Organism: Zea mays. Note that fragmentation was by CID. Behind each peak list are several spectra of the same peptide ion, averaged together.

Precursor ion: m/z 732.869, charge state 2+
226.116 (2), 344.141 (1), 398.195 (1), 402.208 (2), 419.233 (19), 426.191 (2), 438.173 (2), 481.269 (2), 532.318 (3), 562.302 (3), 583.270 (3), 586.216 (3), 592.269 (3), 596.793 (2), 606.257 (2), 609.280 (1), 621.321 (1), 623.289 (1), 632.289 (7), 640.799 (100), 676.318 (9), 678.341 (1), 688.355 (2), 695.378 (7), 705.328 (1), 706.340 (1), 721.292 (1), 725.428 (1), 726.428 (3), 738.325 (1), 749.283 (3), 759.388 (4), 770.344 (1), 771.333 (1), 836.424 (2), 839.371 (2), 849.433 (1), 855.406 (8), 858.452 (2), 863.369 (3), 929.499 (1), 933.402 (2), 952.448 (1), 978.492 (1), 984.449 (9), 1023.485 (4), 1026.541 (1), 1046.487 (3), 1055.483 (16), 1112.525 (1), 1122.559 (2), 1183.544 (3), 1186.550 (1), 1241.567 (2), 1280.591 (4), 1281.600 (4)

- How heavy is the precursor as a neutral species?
  1463.723 Da = 2 × (m/z − 1.00728).

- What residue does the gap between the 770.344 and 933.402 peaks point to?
  Delta = 163.058; match: tyrosine (Y) (residue mass 163.063).

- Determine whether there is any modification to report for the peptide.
  Yes (carbamidomethylation on C7).

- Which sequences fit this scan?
  LAPQAEC[Carbamidomethyl]YIPFR - secure, 99%

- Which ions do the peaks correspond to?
  int PQ = 226.116; y(3)-NH3 = 402.208; y(3) = 419.233; int PQAE = 426.191; b(5) = 481.269; y(4) = 532.318; y(9)-H2O^2 = 583.270; int PQAEC[Carbamidomethyl] = 586.216; y(9)^2 = 592.269; y(10)-NH3^2 = 632.289; y(10)^2 = 640.799; y(11)^2 = 676.318; y(5) = 695.378; int PQAEC[Carbamidomethyl]Y = 749.283; b(7) = 770.344; y(6) = 855.406; b(8) = 933.402; y(7) = 984.449; b(9) = 1046.487; y(8) = 1055.483; y(9) = 1183.544; y(10) = 1280.591; y(10) 13C = 1281.600

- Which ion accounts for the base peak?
  You are looking at y(10)^2 at m/z 640.799, which corresponds to the last 10 residues (PQAECYIPFR), charge 2+.